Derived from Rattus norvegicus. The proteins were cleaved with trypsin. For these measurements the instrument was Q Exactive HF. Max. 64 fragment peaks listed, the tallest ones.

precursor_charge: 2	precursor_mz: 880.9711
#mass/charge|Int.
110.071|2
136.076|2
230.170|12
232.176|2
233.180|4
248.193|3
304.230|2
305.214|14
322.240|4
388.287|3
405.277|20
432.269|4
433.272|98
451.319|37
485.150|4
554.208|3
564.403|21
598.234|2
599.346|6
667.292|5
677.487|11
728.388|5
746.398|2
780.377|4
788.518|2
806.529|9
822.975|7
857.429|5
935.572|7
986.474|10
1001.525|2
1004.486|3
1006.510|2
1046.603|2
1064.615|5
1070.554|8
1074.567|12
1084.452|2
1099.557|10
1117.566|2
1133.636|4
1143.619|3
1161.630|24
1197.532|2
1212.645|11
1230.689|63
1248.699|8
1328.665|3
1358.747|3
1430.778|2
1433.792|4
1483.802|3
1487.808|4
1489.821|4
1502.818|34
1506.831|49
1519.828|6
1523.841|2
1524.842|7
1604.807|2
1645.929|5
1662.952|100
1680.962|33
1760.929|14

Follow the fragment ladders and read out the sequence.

The uncharged mass of the precursor at m/z 880.9711 (2+) is 1759.928 Da.

y series (read from the C-terminus; start 19.018, water plus a proton):
y1 451.319: +432.301 = K(+304.21)
y2 564.403: +113.084 = L/I
y3 677.487: +113.084 = L/I
y4 806.529: +129.042 = E
y5 935.572: +129.043 = E
y6 1064.615: +129.043 = E
y? 1328.665: +264.050 = an open gap
MH+ - last y ion: 432.27 = Q with the terminal +304.21

For the b series, read from the N-terminus and start from a proton (1.007):
b1 433.272: +432.265 = Q with the terminal +304.21
b? 1084.452: +651.180 = an open gap
b? 1197.532: +113.080 = L/I
Step from the last b ion to MH+ less water: 545.39 = possibly K(+304.21) + L/I

What the steps support is [+304.2071]-Q<264.050>EEELLK[+304.2071]; they leave the rest open. L stands for leucine or isoleucine, which have the same mass.

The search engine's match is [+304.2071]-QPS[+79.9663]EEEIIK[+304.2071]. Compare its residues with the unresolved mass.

PS[+79.9663] weighs 264.051, for the gap of 264.050.
Whole peptide: calculated 1759.925 Da, measured 1759.928.

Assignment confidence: almost certain
Peak annotations:
tag ion: 305.214
a1: 405.277
b1: 433.272
y1: 451.319
y2: 564.403
b3-H3PO4: 599.346
y3: 677.487
b4-H3PO4: 728.388
y4-H2O: 788.518
y4: 806.529
b5-H3PO4: 857.429
y5: 935.572
b6-H3PO4: 986.474
y6-H2O: 1046.603
y6: 1064.615
b6: 1084.452
b7-H3PO4: 1099.557
y7-H3PO4: 1133.636
b7: 1197.532
b8-H3PO4: 1212.645
y8-H3PO4: 1230.689
y8: 1328.665
parent: 1760.929